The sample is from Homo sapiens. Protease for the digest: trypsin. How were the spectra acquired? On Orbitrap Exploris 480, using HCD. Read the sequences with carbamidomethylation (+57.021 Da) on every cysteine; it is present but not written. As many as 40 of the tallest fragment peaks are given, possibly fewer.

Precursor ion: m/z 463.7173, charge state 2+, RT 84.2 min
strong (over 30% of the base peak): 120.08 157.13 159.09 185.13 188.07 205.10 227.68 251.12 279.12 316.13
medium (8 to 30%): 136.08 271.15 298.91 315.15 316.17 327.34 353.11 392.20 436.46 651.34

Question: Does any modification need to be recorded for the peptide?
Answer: No, none to report.

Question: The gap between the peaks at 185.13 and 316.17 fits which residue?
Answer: The peaks are 131.04 apart, matching methionine (M) with residue mass 131.04.

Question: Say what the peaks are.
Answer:
mz,ion
205.10,y1
185.13,b2
316.17,b3
315.15,y2-18
316.13,y2-17
157.13,a2
251.12,internal MF-28
279.12,internal MF
392.20,internal LMF
120.08,imm(F)
159.09,imm(W)

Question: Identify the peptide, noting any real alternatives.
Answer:
1) ALMFMQW (confidence 95%)

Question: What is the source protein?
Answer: Eosinophil peroxidase (EPX, P11678), residues 221 to 227.